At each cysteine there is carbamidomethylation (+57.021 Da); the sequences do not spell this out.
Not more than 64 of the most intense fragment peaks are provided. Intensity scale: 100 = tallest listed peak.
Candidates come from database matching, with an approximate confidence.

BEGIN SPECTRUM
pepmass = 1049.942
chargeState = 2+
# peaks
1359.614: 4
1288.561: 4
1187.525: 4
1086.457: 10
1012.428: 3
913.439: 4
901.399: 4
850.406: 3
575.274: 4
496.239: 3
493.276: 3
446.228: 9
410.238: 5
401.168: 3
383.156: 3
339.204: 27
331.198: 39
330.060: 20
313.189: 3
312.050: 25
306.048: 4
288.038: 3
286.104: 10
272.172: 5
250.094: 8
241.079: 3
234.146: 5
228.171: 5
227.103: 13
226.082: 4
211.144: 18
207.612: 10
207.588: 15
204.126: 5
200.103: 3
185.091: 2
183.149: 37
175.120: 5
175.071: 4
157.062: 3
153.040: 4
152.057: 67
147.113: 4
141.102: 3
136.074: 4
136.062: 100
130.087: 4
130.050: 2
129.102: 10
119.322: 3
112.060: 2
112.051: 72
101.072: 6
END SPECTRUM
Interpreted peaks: 147.113 (y1 +K); 234.146 (y2 +S); 331.198 (y3 +P); 446.228 (y4 +D); 575.274 (y5 +E); 175.071 (b2 +SS); 401.168 (b4 +EP); 129.102 (y1-H2O); 130.087 (y1-NH3); 313.189 (y3-H2O); 901.399 (y8-H3PO4); 1086.457 (y10-H3PO4); 1187.525 (y11-H3PO4); 1288.561 (y12-H3PO4); 1359.614 (y13-H3PO4); 157.062 (b2-H2O); 286.104 (b3-H2O); 383.156 (b4-H2O); 496.239 (b5-H2O); 101.072 (Q immonium)
Candidate sequences:
- SSEPIQATTGQS[Phospho]QEEDPSK [95%]
PTMs: phosphorylation on S12; Chemical formula: C81H132N23O40P; Calculated monoisotopic mass: 2097.8740 Da; Share of listed intensity explained: 22%; Backbone bonds with an ion: 7 of 18; Neutral mass: 2097.869 Da

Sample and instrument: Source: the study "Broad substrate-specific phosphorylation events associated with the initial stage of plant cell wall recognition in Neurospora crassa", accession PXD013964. The sample was sourced from Neurospora crassa. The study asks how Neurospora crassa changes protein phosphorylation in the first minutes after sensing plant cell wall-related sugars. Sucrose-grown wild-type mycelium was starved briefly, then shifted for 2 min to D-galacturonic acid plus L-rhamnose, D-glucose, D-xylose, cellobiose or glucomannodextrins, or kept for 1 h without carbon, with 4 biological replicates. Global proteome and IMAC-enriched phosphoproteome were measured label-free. Sample conditions: strain: FGSC 2489; genotype: wild type; medium: Vogel's salts, pre-grown on 2% sucrose; treatment: no carbon; time: 1 hour; extract: IMAC phosphopeptide enrichment. Mass spectrometer used: Q Exactive.